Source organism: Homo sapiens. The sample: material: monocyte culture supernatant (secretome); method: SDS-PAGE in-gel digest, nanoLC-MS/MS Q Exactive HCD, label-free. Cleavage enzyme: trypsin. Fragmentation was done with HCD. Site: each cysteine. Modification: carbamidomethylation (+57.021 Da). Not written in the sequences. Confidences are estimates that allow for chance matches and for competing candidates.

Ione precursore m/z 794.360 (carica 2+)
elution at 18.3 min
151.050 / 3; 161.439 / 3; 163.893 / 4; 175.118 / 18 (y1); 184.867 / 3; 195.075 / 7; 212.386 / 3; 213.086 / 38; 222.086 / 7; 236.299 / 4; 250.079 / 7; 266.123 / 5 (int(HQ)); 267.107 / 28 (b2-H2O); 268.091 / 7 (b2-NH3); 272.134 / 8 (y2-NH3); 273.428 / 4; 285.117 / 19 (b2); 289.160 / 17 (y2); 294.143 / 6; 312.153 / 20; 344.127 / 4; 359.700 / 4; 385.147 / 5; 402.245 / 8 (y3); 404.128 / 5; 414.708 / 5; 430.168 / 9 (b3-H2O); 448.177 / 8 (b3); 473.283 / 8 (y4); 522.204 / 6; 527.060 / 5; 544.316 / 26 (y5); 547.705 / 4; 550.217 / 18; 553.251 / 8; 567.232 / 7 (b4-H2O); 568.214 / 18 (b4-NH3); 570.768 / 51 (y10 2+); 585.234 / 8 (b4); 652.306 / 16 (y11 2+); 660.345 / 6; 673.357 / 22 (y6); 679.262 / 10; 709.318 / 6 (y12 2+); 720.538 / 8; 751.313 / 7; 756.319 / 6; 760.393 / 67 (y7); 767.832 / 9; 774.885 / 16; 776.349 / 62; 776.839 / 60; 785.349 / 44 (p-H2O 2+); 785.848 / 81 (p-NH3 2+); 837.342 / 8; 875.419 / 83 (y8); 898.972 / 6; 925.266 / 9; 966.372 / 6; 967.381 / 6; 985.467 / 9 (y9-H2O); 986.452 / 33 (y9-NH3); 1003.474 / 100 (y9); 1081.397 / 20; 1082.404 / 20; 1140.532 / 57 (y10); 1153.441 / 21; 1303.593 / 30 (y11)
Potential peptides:
1. [+42.0106]-QNYHQDSEAAINR [99%]
Modified residues: acetylation on the N-terminus
Monoisotopic mass: 1586.7073 Da
Explained intensity: 63%
Organism: Homo sapiens
Order taken from the database: none